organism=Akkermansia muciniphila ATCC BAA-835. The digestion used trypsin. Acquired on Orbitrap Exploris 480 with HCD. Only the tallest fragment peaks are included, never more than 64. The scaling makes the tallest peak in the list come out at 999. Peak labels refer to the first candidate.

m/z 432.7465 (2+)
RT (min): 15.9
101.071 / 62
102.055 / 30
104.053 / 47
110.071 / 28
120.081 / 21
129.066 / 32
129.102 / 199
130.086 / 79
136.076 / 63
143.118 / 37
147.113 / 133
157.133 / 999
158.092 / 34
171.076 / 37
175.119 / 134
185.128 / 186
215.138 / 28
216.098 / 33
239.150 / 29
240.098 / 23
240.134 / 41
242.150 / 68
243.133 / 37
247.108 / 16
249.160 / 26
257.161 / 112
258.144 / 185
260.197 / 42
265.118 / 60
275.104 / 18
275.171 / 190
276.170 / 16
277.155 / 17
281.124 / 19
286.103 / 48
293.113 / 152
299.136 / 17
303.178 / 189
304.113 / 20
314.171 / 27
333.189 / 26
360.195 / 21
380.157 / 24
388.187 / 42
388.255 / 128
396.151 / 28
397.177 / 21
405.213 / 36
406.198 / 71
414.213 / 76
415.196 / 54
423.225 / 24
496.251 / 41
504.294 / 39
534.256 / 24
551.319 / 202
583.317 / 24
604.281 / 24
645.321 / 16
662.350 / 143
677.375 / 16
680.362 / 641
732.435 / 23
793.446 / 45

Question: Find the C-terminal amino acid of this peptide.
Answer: Lysine [K].

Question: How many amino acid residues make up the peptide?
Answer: Its length is 7 residues.

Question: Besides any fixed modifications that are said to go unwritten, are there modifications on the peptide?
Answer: No, none to report.

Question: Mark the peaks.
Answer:
mz,ion
147.113,y1
275.171,y2
388.255,y3
551.319,y4
680.362,y5
793.446,y6
185.128,b2
314.171,b3
129.102,y1-H2O
130.086,y1-NH3
257.161,y2-H2O
258.144,y2-NH3
662.350,y5-H2O
157.133,a2
215.138,internal IE-CO
242.150,internal IQ
243.133,internal IE
249.160,internal YI-CO
265.118,internal EY-CO
275.104,internal EY-H2O
277.155,internal YI
293.113,internal EY
388.187,internal IEY-H2O
405.213,internal YIQ
406.198,internal IEY
534.256,internal EYIQ
101.071,Imm-Q
102.055,Imm-E
136.076,Imm-Y

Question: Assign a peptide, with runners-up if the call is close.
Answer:
  AIEYIQK (99%)